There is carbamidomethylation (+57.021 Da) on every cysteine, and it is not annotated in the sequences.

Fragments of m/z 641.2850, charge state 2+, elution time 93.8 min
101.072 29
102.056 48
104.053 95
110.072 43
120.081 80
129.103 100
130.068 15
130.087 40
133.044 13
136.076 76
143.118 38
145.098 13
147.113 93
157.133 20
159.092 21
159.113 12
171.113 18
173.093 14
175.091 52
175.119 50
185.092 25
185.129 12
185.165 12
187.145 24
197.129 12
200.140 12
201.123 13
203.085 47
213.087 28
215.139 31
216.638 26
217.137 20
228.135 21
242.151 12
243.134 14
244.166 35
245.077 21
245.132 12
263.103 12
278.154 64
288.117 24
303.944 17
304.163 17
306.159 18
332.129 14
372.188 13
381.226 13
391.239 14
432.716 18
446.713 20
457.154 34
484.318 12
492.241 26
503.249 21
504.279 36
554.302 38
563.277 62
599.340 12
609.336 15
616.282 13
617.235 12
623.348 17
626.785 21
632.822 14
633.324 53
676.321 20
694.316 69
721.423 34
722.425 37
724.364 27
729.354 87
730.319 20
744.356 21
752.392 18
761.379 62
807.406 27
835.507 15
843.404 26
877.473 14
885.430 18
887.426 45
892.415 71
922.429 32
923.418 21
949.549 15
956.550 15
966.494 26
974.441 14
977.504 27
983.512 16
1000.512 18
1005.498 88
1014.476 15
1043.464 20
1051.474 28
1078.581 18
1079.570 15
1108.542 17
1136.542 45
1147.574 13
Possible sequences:
1. ETEDLMAWMR | 99%
Formula: C54H84N14O18S2 | Calculated mass: 1280.5529 Da | Error: +2.0 ppm | Species: Mus musculus | Observed mass: 1280.555 Da | Residues the ladder does not order: E1-T2
What each peak is:
104.05 → imm. M
694.32 → y(5)
563.28 → y(4)
175.12 → y(1)
102.06 → a(1)
457.15 → b(4)-H2O
922.43 → y(7)
1051.47 → y(8)
213.09 → b(2)-H2O
807.41 → y(6)
492.24 → y(3)
159.09 → imm. W
306.16 → y(2)

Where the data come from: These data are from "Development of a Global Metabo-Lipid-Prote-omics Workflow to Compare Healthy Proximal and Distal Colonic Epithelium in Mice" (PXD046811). Material from Mus musculus was analysed. Sample conditions: genotype: wild type; health: healthy. The digestion used trypsin. Peptides were fragmented with HCD and the spectra were recorded on Q Exactive HF-X.